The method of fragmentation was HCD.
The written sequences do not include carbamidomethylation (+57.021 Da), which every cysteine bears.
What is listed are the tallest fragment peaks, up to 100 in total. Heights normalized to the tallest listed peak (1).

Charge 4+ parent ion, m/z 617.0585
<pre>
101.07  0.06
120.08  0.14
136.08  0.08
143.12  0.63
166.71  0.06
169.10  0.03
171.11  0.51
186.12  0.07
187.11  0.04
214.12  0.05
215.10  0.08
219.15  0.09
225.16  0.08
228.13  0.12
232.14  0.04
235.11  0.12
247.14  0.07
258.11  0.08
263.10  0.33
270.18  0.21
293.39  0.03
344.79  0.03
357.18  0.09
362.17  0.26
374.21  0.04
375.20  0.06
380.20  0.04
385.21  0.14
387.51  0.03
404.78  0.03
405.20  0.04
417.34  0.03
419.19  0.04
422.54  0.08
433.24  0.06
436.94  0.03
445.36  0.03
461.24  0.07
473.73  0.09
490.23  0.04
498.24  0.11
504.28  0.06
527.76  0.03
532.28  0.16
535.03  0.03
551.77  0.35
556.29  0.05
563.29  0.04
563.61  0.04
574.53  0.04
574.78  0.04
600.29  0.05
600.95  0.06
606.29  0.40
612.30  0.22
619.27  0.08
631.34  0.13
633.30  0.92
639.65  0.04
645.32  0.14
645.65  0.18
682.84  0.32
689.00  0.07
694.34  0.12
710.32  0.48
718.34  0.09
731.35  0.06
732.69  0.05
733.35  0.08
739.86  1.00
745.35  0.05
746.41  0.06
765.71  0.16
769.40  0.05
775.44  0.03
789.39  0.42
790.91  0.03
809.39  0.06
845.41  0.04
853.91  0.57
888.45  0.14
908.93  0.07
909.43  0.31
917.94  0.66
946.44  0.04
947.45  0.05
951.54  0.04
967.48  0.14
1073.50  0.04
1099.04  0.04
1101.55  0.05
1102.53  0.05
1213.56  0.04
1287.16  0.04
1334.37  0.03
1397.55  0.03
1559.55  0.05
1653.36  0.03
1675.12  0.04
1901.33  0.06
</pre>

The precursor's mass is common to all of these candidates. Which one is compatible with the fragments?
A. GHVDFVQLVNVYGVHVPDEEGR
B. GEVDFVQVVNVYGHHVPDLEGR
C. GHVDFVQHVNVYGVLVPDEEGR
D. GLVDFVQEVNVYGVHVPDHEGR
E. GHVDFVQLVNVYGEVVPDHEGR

GLVDFVQEVNVYGVHVPDHEGR (D).

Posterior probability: 99%
Annotation: 101.07 is immonium Q, 120.08 is immonium F, 136.08 is immonium Y, 143.12 is a2, 171.11 is b2, 186.12 is int(VN-CO), 187.11 is int(VD-CO), 214.12 is int(VN), 215.10 is int(VD), 219.15 is int(FV-CO), 228.13 is int(VQ), 232.14 is y2, 235.11 is int(DF-CO), 247.14 is int(FV), 258.11 is int(QE), 263.10 is int(DF), 270.18 is b3, 357.18 is int(VQE), 362.17 is int(VDF), 375.20 is int(FVQ), 385.21 is b4, 405.20 is y7 2+, 422.54 is y11 3+, 461.24 is int(VDFV), 473.73 is y8 2+, 490.23 is int(DFVQ), 498.24 is y4, 504.28 is a5, 532.28 is b5, 551.77 is y10 2+, 574.53 is y20 4+, 612.30 is y16 3+, 631.34 is b6, 633.30 is y11 2+, 645.32 is y17 3+, 645.65 is y17 3+ 13C, 682.84 is y12 2+, 694.34 is y18 3+, 710.32 is y6, 731.35 is y13-NH3 2+, 732.69 is y19 3+, 739.86 is y13 2+, 765.71 is y20 3+, 789.39 is y14 2+, 809.39 is y7, 853.91 is y15 2+, 888.45 is b8, 908.93 is y16-H2O 2+, 909.43 is y16-NH3 2+, 917.94 is y16 2+, 946.44 is y8, 947.45 is y8 13C, 967.48 is y17 2+, 1101.55 is b10, 1102.53 is y10